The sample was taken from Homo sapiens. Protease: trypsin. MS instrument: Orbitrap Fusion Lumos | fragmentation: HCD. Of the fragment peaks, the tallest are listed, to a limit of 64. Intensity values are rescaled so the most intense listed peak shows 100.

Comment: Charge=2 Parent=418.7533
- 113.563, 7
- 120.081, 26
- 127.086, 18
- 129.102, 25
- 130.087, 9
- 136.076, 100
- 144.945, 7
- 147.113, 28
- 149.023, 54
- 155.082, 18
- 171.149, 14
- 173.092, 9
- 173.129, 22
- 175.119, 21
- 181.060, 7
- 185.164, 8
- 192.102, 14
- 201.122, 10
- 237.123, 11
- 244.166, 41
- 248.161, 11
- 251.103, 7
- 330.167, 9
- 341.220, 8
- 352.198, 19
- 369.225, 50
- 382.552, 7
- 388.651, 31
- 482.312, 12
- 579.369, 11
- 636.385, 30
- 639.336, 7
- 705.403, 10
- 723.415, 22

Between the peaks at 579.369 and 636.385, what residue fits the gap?
The difference is 57.016, which corresponds to glycine (G), residue mass 57.021.

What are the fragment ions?
175.119 y1 +R, 369.225 y3 +PP, 482.312 y4 +L, 579.369 y5 +P, 636.385 y6 +G, 723.415 y7 +S, 201.122 b2 +LS, 352.198 y3-NH3, 705.403 y7-H2O, 173.129 a2

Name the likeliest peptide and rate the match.
LSGPLPPR
ID confidence: 99%
Also possible: n/a

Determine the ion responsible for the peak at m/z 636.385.
The ion observed at m/z 636.385 is y6. It represents the last 6 residues (GPLPPR), charge 1+.

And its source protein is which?
GEM-interacting protein (GMIP, Q9P107), residues 384 to 391.

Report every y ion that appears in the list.
y1, y3, y4, y5, y6 and y7.